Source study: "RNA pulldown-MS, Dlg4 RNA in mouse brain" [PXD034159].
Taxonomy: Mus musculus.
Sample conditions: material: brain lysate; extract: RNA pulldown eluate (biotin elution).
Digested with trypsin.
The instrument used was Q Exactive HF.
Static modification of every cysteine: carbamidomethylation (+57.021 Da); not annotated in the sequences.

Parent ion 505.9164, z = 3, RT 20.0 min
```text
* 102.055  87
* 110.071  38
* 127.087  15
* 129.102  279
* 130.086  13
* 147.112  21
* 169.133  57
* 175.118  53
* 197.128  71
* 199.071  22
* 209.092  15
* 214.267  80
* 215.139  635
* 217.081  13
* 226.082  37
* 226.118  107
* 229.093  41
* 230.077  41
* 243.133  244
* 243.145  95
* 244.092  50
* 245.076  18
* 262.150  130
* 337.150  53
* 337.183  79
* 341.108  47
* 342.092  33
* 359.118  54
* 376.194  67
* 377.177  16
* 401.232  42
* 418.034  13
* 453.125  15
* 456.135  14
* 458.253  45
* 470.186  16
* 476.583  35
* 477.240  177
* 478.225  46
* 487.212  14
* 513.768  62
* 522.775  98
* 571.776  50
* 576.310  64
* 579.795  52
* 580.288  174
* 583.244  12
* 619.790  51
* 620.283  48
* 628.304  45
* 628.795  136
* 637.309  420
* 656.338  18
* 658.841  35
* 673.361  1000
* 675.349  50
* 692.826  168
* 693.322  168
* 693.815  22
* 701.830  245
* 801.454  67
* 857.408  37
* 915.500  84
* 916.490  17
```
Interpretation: LENN[+0.9840]ENKPVTNSR
How sure: 0.55
Not ruled out: LEN[+0.9840]NENKPVTNSR, 0.40
Positional isomers that this scan does not fully resolve.
Source protein: YTH domain-containing family protein 2 (Ythdf2, Q91YT7) | Protein positions: 515-527 | Protein's organism: Mus musculus | Measured neutral mass: 1514.727 Da
Annotation for the leading candidate:
```text
* 102.055  87 = immonium E
* 110.071  38 = none
* 127.087  15 = none
* 129.102  279 = none
* 130.086  13 = none
* 147.112  21 = none
* 169.133  57 = int(PV-CO)
* 175.118  53 = y(1)
* 197.128  71 = int(PV)
* 199.071  22 = none
* 209.092  15 = none
* 214.267  80 = none
* 215.139  635 = a(2)
* 217.081  13 = int(N[+0.9840]E-CO)
* 226.082  37 = int(EN-H2O)
* 226.118  107 = none
* 229.093  41 = none
* 230.077  41 = int(NN[+0.9840])
* 243.133  244 = b(2)
* 243.145  95 = int(NK)
* 244.092  50 = int(EN)
* 245.076  18 = int(N[+0.9840]E)
* 262.150  130 = y(2)
* 337.150  53 = none
* 337.183  79 = y(6)++
* 341.108  47 = int(ENN[+0.9840]-H2O)
* 342.092  33 = none
* 359.118  54 = int(ENN[+0.9840])
* 376.194  67 = y(3)
* 377.177  16 = none
* 401.232  42 = y(7)++
* 418.034  13 = none
* 453.125  15 = none
* 456.135  14 = none
* 458.253  45 = y(8)++
* 470.186  16 = none
* 476.583  35 = none
* 477.240  177 = y(4)
* 478.225  46 = none
* 487.212  14 = int(N[+0.9840]ENK)
* 513.768  62 = y(9)-H2O++
* 522.775  98 = y(9)++
* 571.776  50 = y(10)-NH3++
* 576.310  64 = y(5)
* 579.795  52 = none
* 580.288  174 = y(10)++
* 583.244  12 = none
* 619.790  51 = none
* 620.283  48 = none
* 628.304  45 = y(11)-H2O++
* 628.795  136 = y(11)-NH3++
* 637.309  420 = y(11)++
* 656.338  18 = y(6)-NH3
* 658.841  35 = none
* 673.361  1000 = y(6)
* 675.349  50 = none
* 692.826  168 = y(12)-H2O++
* 693.322  168 = y(12)-NH3++
* 693.815  22 = none
* 701.830  245 = y(12)++
* 801.454  67 = y(7)
* 857.408  37 = none
* 915.500  84 = y(8)
* 916.490  17 = none
```